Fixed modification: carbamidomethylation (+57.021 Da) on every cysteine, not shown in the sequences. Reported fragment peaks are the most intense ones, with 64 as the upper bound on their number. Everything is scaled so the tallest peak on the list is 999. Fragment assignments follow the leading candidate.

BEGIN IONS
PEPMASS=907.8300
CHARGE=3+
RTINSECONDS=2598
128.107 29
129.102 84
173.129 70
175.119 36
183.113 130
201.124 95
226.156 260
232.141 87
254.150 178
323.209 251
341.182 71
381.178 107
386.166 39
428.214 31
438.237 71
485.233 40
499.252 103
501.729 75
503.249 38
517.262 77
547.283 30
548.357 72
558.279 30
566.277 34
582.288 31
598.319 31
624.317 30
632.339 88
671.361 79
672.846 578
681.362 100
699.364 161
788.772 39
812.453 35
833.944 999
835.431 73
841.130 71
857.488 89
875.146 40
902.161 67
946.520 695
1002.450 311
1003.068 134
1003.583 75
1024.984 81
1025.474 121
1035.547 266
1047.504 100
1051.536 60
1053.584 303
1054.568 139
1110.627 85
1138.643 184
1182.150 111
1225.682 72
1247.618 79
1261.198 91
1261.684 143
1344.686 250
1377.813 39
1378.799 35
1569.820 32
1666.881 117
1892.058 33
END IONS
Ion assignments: 175.119 is y1+, 566.277 is y4+, 1035.547 is y8+, 1247.618 is y10+, 624.317 is y10++, 1344.686 is y11+, 672.846 is y11++, 1569.820 is y13+, 1666.881 is y14+, 833.944 is y14++, 1892.058 is y16+, 946.520 is y16++, 1003.068 is y17++, 1053.584 is y18++, 1138.643 is y20++, 1182.150 is y21++, 1225.682 is y22++, 1261.198 is y23++, 841.130 is y23+++, 201.124 is b2+, 503.249 is b6+, 1377.813 is b14+, 183.113 is b2-H2O+, 254.150 is b3-H2O+, 341.182 is b4-H2O+, 428.214 is b5-H2O+, 485.233 is b6-H2O+, 598.319 is b7-H2O+, 699.364 is b8-H2O+, 812.453 is b9-H2O+, 173.129 is a2+, 902.161 is prec-NH3+++, 226.156 is PK internal, 323.209 is PKP internal, 438.237 is KPPD internal, 548.357 is PKPPK internal, 632.339 is PPKPPD internal
Possible sequences:
1. VTASSGITIPKPPKPPDKPLMPYMR 0.90
Chemical formula: C124H205N31O33S2
Calculated monoisotopic mass: 2720.4758 Da
Error: -2.8 ppm
Share of listed intensity explained: 72%
Cleavages seen: 15 of 24
Source protein: SWI/SNF-related matrix-associated actin-dependent regulator of chromatin subfamily E member 1 (SMARCE1, Q969G3)
Species: Homo sapiens
Measured neutral mass: 2720.468 Da
Residues the ladder does not order: V1-T2, P10-K11, P13-K14, P16-D17, K18-M21, P22-M24

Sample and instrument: Taxonomy: Homo sapiens. Proteins were proteolysed with trypsin. Spectra were acquired by HCD fragmentation.